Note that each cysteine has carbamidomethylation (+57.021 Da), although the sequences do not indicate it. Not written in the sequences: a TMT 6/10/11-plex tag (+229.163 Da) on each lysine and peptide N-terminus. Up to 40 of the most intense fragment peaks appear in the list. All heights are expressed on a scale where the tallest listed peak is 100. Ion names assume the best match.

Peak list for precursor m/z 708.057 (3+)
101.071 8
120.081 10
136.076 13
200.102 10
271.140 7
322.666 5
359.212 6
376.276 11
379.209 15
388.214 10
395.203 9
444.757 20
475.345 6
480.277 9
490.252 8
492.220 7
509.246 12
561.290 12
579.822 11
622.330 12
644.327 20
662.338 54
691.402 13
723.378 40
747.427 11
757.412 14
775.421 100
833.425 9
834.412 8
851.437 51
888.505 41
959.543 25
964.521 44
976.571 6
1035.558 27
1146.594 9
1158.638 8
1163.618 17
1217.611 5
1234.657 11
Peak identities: 101.071 -> Imm-Q, 136.076 -> Imm-Y, 200.102 -> int AQ, 271.140 -> int AQA, 359.212 -> b(1), 395.203 -> y(3), 490.252 -> b(2), 492.220 -> y(4)-17, 509.246 -> y(4), 561.290 -> b(3), 622.330 -> y(5), 644.327 -> b(4)-18, 662.338 -> b(4), 723.378 -> y(6), 747.427 -> a(5), 757.412 -> b(5)-18, 775.421 -> b(5), 833.425 -> y(7)-18, 834.412 -> y(7)-17, 851.437 -> y(7), 888.505 -> b(6), 959.543 -> b(7), 964.521 -> y(8), 1035.558 -> y(9), 1146.594 -> y(10)-17, 1158.638 -> b(9), 1163.618 -> y(10), 1234.657 -> y(11)
Call: EMATLIAQALQTINYGR
Confidence: 0.99
Modifications: only the fixed ones | Chemical formula: C90[13C]4H157N24[15N]O28S | Theoretical neutral mass: 2121.1455 Da | Matched intensity: 83% | Protein: Inositol-1-monophosphatase (IMPA2, A0ABI7WB41) | Protein positions: 290-306 | Species: Felis catus | Measured neutral mass: 2121.149 Da

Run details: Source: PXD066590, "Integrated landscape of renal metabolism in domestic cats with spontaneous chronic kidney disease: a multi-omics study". The sample was obtained from Felis catus. Sample details: material: kidney medulla. Proteolysis was carried out with trypsin. The spectra were recorded on Orbitrap Fusion Lumos.